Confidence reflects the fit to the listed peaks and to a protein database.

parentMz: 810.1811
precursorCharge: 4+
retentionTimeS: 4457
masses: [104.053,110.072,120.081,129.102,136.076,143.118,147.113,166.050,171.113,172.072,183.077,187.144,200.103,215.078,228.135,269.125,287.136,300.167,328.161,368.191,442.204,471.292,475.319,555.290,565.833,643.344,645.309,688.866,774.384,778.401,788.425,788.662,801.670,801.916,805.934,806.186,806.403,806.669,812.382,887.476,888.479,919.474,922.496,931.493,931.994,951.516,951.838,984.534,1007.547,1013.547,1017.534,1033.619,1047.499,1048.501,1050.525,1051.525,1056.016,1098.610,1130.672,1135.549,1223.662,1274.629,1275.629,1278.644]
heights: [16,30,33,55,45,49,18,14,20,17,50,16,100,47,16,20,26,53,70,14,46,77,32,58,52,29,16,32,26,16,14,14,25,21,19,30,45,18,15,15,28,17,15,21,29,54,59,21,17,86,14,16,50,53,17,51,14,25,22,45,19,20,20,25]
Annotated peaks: 147.113 is y1 | 919.474 is y8 | 1135.549 is y10 | 688.866 is y12++ | 922.496 is y24+++ | 951.516 is y25+++ | 984.534 is y26+++ | 1013.547 is y27+++ | 200.103 is b2 | 287.136 is b3 | 931.493 is b17++ | 129.102 is y1-H2O | 183.077 is b2-NH3 | 269.125 is b3-H2O | 368.191 is b4-H2O | 805.934 is precursor-NH3++++ | 110.072 is imm H | 806.186 is precursor-NH3++++ 13C | 931.994 is b17++ 13C
Peptide: AQSVSQINHKLEAQLVDLKSELTETQAEK (highly likely, 90%)
PTMs: none; Molecular formula: C138H233N39O50; Theoretical neutral mass: 3236.6888 Da; Precursor mass error: +2.0 ppm; Cleavages seen: 8 of 28; Measured neutral mass: 3236.695 Da

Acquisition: The analysed material came from Homo sapiens. Experimental condition: extract: whole proteome; method: triplex SILAC (light/medium/heavy), basic reversed-phase fractionation, Q Exactive; silac mix: light DMSO, medium lenalidomide 1 uM, heavy lenalidomide 10 uM; fraction: 08. Digestion of the proteins employed trypsin. Fragmentation: HCD.